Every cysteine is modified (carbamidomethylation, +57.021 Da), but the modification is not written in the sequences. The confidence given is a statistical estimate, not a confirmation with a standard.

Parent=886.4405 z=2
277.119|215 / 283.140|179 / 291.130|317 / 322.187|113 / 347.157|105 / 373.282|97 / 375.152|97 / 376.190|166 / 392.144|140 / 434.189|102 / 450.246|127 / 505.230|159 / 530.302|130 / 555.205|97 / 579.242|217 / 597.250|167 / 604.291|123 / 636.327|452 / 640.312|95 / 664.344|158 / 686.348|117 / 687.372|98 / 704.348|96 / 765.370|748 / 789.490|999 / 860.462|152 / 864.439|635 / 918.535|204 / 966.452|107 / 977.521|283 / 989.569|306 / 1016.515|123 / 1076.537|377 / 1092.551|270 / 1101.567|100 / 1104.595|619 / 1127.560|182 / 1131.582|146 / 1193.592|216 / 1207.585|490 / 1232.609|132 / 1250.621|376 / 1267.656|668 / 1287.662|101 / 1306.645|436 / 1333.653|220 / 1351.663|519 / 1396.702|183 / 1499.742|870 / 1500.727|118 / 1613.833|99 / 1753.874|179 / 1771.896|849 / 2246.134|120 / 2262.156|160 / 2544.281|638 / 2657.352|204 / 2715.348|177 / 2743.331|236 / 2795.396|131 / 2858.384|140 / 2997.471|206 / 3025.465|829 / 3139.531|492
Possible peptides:
* IDFEYDAEPGYVLIK | 99%
Modifications: none | Elemental formula: C84H122N16O26 | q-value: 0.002 | Organism: Sordaria macrospora | Measured neutral mass: 1770.866 Da | Stretches of unproven order: I1-F3, P9-V12, L13-K15
Annotated peaks:
y3 +LIK 373.282
y7 789.490
y8 +E 918.535
y9 +A 989.569
y10 +D 1104.595
y11 +Y 1267.656
y12 +E 1396.702
b3 +IDF 376.190
b4 +E 505.230
y11-NH3 1250.621
int. DFE 392.144
int. PGYVL 530.302

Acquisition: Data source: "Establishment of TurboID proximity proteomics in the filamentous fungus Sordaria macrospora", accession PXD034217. Biological source: Sordaria macrospora. Sample details: material: mycelium; medium: Sordaria Westergaard's medium with 50 nM biotin and 40 mg/L arginine; time: 4 days growth; treatment: biotin boost 10 µM, 30 min; extract: biotin affinity purification (Strep-Tactin). The enzyme used for digestion was trypsin. Measured on Q Exactive HF. The peak lists were processed by MaxQuant, which moves fragments of known charge to their 1+ m/z.